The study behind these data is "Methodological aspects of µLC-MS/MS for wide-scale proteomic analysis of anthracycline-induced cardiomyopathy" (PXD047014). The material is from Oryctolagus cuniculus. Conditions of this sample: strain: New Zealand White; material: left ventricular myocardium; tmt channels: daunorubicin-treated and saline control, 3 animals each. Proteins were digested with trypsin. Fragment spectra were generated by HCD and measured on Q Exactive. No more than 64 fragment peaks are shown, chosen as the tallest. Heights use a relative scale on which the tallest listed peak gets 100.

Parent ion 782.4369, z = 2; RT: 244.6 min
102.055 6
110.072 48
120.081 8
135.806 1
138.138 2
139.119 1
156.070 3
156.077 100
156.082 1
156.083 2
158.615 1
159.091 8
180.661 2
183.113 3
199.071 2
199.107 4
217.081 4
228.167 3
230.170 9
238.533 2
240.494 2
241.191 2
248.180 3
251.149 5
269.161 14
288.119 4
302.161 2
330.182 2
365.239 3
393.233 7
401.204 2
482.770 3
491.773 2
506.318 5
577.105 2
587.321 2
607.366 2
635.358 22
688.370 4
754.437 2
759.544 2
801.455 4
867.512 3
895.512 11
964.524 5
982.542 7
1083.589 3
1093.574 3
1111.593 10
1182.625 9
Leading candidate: (tmt)-YLEFISEAIIH - confident
Modified residues: a TMT 6/10/11-plex tag on the N-terminus
Molecular formula: C72[13C]4H115N14[15N]O20
Precursor mass error: +2.9 ppm
Explained intensity: 81%
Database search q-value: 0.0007
Precursor neutral mass: 1562.859 Da
Peptide ends: one end was not made by the enzyme
Order not fixed by the main ion series: F4-I5
Peak labels:
- y1, 156.077
- y2, 269.161
- b1, 393.233
- b2, 506.318
- b3, 635.358
- b5, 895.512
- b6, 982.542
- b7, 1111.593
- b8, 1182.625
- y2-H2O, 251.149
- b7-H2O, 1093.574
- a1, 365.239
- a3, 607.366
- a5, 867.512
- a7, 1083.589
- internal SE-H2O, 199.071
- internal SE, 217.081
- internal SEA, 288.119
- internal ISEA, 401.204
- immonium E, 102.055
- immonium H, 110.072
- immonium F, 120.081
- whole tag, 230.170